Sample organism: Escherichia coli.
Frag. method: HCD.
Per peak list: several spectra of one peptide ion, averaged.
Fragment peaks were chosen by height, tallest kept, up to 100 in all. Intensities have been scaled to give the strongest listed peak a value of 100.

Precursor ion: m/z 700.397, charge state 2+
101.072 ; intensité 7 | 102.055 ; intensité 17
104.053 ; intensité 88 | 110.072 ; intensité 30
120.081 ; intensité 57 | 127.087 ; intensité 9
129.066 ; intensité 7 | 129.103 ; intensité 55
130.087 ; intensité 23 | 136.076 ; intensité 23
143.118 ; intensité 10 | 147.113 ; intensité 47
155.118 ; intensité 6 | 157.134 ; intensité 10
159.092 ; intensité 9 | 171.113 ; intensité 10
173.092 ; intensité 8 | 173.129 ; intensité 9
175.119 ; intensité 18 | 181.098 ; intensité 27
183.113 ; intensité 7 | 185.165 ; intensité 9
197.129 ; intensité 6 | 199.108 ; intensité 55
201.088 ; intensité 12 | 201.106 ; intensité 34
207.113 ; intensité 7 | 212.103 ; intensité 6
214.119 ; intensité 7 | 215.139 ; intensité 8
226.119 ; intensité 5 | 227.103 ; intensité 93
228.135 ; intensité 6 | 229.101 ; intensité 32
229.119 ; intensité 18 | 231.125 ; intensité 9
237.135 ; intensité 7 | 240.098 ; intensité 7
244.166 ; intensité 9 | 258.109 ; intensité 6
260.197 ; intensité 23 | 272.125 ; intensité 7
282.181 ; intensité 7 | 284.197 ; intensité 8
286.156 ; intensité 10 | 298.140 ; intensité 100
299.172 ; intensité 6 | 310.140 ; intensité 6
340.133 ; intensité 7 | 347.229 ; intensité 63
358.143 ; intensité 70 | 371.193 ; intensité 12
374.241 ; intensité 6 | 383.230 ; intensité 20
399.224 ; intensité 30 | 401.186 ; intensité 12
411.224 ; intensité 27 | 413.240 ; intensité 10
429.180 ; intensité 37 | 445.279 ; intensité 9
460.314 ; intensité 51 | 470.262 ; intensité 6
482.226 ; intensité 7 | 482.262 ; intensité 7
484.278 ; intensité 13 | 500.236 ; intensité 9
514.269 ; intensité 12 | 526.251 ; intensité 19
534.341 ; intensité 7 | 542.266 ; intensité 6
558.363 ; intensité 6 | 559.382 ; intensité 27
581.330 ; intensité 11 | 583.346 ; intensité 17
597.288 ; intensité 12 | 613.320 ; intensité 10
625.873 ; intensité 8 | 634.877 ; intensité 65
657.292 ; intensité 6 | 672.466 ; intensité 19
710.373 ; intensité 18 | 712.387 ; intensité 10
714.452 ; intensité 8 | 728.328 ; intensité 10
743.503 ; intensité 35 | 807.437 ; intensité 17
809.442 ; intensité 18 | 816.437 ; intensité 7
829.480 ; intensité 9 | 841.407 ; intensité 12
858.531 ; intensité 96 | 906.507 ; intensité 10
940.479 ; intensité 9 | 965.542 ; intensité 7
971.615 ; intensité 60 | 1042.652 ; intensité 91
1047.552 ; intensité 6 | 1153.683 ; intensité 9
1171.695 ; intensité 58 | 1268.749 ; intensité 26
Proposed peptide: MPEAIDALVISLK (very high)
Mods: none | Formula: C63H110N14O19S | Calculated monoisotopic mass: 1398.7792 Da | Intensity explained: 72% | Backbone bonds with an ion: 12 of 12 | Taxon: Escherichia coli | Order taken from the database: none
Ion assignments: 102.055 = imm(E), 104.053 = imm(M), 129.103 = y1-H2O, 130.087 = y1-NH3, 147.113 = y1, 173.092 = int. EA-CO, 199.108 = int. PE-CO, 201.088 = int. EA, 201.106 = a2, 227.103 = int. PE, 229.101 = b2, 229.119 = int. ID, 260.197 = y2, 284.197 = int. ALV, 298.140 = int. PEA, 340.133 = b3-H2O, 347.229 = y3, 358.143 = b3, 371.193 = int. AIDA, 399.224 = int. DALV, 401.186 = a4, 411.224 = int. PEAI, 413.240 = int. IDAL, 429.180 = b4, 460.314 = y4, 514.269 = a5, 526.251 = int. PEAID, 542.266 = b5, 559.382 = y5, 597.288 = int. PEAIDA, 625.873 = y12-H2O 2+, 634.877 = y12 2+, 657.292 = b6, 672.466 = y6, 728.328 = b7, 743.503 = y7, 841.407 = b8, 858.531 = y8, 940.479 = b9, 971.615 = y9, 1042.652 = y10, 1153.683 = y11-H2O, 1171.695 = y11, 1268.749 = y12